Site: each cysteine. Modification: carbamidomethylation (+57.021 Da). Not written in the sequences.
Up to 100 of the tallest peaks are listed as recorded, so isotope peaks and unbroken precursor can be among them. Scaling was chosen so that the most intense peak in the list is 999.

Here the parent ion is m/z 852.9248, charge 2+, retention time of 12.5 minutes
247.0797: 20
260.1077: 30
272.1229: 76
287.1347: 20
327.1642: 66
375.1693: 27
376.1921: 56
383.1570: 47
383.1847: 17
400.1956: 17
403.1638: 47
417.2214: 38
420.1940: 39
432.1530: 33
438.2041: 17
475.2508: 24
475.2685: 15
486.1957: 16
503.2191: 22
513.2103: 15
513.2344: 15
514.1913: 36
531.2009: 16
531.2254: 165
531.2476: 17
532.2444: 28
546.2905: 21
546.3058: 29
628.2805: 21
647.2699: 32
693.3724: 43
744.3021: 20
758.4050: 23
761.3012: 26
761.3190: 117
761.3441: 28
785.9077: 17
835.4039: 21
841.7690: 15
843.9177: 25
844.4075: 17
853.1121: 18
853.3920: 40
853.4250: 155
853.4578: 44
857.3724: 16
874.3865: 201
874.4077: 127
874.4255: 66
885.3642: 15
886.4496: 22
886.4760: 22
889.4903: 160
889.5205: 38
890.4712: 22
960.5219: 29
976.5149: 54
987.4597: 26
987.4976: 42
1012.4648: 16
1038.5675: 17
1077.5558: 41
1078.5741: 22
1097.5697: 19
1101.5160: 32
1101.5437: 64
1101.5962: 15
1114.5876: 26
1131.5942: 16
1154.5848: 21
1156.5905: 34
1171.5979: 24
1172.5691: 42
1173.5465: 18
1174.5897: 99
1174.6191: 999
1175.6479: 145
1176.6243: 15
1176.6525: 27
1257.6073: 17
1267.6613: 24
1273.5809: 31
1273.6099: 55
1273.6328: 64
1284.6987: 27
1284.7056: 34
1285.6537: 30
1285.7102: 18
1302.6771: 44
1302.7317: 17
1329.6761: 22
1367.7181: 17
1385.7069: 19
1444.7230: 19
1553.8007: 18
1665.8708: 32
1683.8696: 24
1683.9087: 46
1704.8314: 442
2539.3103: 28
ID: VGDMQPTSPVFAVGGSR
Reliability: high, 99%
Close rivals: none
Matched intensity: 48%
Neutral mass: 1703.835 Da
Order taken from the database: V1-D3, P9-V10, G14-R17
Peak identities: y4 376.1921, y5 475.2685, y6 546.3058, y7 693.3724, y9 889.4903, y10 976.5149, y11 1077.5558, y12 1174.6191, y13 1302.6771, b3 272.1229, b4 403.1638, b5 531.2254, b6 628.2805, b10 1012.4648, b13 1329.6761, y12-H2O 1156.5905, y13-NH3 1285.6537, b5-H2O 513.2103, b5-NH3 514.1913, a4 375.1693, precursor-H2O^2 843.9177, precursor-NH3^2 844.4075, precursor 1704.8314, internal-QPT 327.1642, internal-GDMQ 432.1530

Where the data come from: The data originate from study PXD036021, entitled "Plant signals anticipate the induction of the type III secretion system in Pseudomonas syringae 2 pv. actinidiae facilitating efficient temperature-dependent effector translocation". The sample originates from Pseudomonas syringae. Culture supernatants concentrated (3 kDa), acetone precipitated, solubilized in urea/thiourea/CHAPS, trypsin digested; micro-LC C18, TripleTOF 5600+, DDA and DIA (SWATH) label-free. Peptides were produced with trypsin as the protease. Instrument = TripleTOF 5600.